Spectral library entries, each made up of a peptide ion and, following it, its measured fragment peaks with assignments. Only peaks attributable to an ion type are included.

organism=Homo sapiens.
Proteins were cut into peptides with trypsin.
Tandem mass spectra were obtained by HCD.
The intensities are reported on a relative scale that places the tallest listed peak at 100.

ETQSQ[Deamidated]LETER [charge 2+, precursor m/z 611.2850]
101.072 [38] [imm. Q]
102.056 [11] [a1]
175.120 [20] [y1]
198.089 [6] [int. QS-H2O]
199.072 [10] [int. SQ[Deamidated]-H2O]
203.104 [13] [a2]
212.104 [8] [int. TQ-H2O]
213.088 [19] [b2-H2O]
216.099 [4] [int. QS]
217.083 [5] [int. SQ[Deamidated]]
230.115 [10] [int. TQ]
231.099 [9] [b2]
304.163 [9] [y2]
341.147 [22] [b3-H2O]
359.158 [4] [b3]
405.211 [36] [y3]
428.180 [10] [b4-H2O]
487.236 [28] [y8-H2O 2+]
516.245 [7] [y4-H2O]
534.255 [48] [y4]
647.339 [69] [y5]
758.371 [7] [y6-H2O]
776.383 [34] [y6]
845.404 [8] [y7-H2O]
863.415 [100] [y7]
973.462 [4] [y8-H2O]
974.451 [13] [y8-NH3]
991.475 [27] [y8]
ID confidence: secure

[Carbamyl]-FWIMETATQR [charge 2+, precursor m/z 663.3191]
120.081 [23] [imm. F]
159.092 [82] [imm. W]
163.087 [13] [a1]
175.119 [9] [y1]
191.082 [4] [b1]
272.177 [3] [int. WI-CO]
300.171 [4] [int. WI]
303.178 [4] [y2]
349.168 [3] [a2]
377.161 [67] [b2]
404.226 [20] [y3]
475.263 [13] [y4]
490.246 [22] [b3]
576.311 [24] [y5]
687.343 [5] [y6-H2O]
705.354 [35] [y6]
818.384 [6] [y7-H2O]
836.396 [100] [y7]
949.480 [44] [y8]
1135.557 [11] [y9]
ID confidence: secure

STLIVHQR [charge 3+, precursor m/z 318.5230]
101.072 [2] [imm. Q]
110.072 [23] [imm. H]
112.087 [2] [imm. R-NH3]
158.093 [1] [y1-NH3]
161.092 [25] [a2]
171.077 [4] [b2-H2O]
175.119 [15] [y1]
185.165 [10] [int. IV-CO]
187.144 [23] [int. TL-CO]
189.087 [14] [b2]
197.129 [9] [int. TL-H2O]
199.181 [36] [int. LI-CO]
213.160 [3] [int. IV]
215.139 [11] [int. TL]
220.622 [24] [y3 2+]
227.176 [17] [int. LI]
237.135 [3] [int. VH]
266.125 [2] [int. HQ]
270.156 [24] [y4 2+]
284.161 [3] [b3-H2O]
286.151 [3] [y2-NH3]
303.177 [18] [y2]
312.519 [4] [prec-H2O 3+]
326.698 [22] [y5 2+]
328.224 [2] [int. TLI]
350.220 [2] [int. IVH]
365.194 [1] [int. VHQ]
383.240 [21] [y6 2+]
423.210 [3] [y3-NH3]
424.758 [1] [y7-H2O 2+]
433.764 [3] [y7 2+]
440.237 [53] [y3]
522.280 [3] [y4-NH3]
539.306 [100] [y4]
635.363 [2] [y5-NH3]
652.390 [39] [y5]
ID confidence: secure

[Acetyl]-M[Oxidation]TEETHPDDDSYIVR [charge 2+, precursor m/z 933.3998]
110.072 [12] [imm. H]
175.120 [4] [y1]
190.054 [6] [b1]
213.088 [4] [int. PD]
231.098 [6] [int. TE]
239.114 [3] [int. TH]
259.094 [4] [int. EE]
273.092 [3] [b2-H2O]
342.129 [3] [int. TEE-H2O]
356.148 [2] [b3-CH4SO]
360.140 [12] [int. TEE]
402.133 [6] [b3-H2O]
461.188 [3] [int. TEET]
531.182 [3] [b4-H2O]
608.784 [10] [y10 2+]
632.221 [4] [b5-H2O]
637.372 [33] [y5]
723.297 [5] [b6-CH4SO]
752.394 [19] [y6]
769.292 [4] [b6-H2O]
787.291 [3] [b6]
867.426 [17] [y7]
901.401 [22] [prec-CH4SO 2+]
982.435 [5] [y8]
1079.504 [100] [y9]
1216.573 [10] [y10]
1317.628 [6] [y11]
ID confidence: secure